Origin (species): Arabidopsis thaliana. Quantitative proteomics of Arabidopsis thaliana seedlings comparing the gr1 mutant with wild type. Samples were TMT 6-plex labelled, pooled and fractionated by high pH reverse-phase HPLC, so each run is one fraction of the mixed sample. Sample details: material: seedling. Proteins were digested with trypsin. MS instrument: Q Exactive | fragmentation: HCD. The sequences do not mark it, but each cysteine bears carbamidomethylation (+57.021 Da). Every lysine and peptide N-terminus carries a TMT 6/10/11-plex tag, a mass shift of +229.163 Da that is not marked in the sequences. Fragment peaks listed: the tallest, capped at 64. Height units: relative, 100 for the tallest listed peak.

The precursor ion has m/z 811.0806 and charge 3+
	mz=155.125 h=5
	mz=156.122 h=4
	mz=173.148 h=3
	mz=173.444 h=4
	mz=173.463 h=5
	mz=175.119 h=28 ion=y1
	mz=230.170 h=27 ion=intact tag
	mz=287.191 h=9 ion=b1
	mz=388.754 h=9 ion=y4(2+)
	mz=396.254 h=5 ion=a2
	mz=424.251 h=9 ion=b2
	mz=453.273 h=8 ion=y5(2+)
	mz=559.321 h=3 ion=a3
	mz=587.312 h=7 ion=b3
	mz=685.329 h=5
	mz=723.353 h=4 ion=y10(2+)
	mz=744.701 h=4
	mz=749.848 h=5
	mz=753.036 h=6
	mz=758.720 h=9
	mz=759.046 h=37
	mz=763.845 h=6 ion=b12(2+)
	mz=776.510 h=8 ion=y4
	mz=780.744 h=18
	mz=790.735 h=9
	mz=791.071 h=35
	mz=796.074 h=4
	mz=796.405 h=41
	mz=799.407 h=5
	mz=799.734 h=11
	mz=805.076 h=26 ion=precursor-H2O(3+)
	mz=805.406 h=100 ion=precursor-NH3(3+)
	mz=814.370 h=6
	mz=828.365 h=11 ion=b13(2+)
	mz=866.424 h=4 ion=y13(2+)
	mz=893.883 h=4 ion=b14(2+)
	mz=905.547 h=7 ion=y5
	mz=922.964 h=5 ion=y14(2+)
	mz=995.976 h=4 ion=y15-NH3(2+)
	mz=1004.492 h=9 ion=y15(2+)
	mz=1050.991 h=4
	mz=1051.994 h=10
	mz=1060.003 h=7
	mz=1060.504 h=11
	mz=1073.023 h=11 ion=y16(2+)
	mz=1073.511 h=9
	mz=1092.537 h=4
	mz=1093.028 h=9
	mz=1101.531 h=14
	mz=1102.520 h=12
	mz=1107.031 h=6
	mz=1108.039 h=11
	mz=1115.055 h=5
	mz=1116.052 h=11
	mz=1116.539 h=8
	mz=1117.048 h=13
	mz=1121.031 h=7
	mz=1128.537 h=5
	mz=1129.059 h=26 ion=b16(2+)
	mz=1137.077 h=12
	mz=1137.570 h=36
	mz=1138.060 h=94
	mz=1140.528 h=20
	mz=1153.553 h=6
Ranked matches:
1. GHYLNATAGTCEEMIKR, carrying a sodium ion in place of a proton (+21.982 Da) at an undetermined site (low, 45%)
2. GHYLNATAGTCEEMLKR with a sodium ion in place of a proton (+21.982 Da) (unlocalised) (low, 45%)
I/L variants: identical fragment masses.
Precursor neutral mass: 2430.220 Da